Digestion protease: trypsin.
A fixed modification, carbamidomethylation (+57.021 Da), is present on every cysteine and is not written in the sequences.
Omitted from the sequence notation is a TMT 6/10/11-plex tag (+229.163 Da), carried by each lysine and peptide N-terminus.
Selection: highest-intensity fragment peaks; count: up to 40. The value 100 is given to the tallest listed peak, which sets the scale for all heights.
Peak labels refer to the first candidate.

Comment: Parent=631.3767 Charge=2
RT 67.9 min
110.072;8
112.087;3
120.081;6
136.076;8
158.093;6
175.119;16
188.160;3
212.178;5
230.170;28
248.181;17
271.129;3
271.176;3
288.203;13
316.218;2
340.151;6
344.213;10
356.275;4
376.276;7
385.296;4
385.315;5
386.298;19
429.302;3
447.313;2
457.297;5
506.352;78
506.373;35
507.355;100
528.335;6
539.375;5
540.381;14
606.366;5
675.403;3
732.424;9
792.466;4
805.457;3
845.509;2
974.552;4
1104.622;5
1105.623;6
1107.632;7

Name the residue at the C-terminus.
Arginine [R].

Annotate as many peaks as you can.
imm. R-17 at 112.087 | imm. F at 120.081 | y1-17 at 158.093 | y1 at 175.119 | cleaved tag at 230.170 | y2-17 at 271.176 | y2 at 288.203 | a1 at 316.218 | b1 at 344.213 | a2 at 429.302 | b2 at 457.297 | b3 at 528.335 | b4 at 675.403 | b5 at 732.424 | y7 at 805.457 | b6 at 845.509 | b7 at 974.552

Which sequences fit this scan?
NIAFGLELR
Reliability: 0.99

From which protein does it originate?
Sulfate/thiosulfate import ATP-binding protein CysA (cysA, P14788), residues 100 to 108.

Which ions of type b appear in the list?
b1, b2, b3, b4, b5, b6 and b7.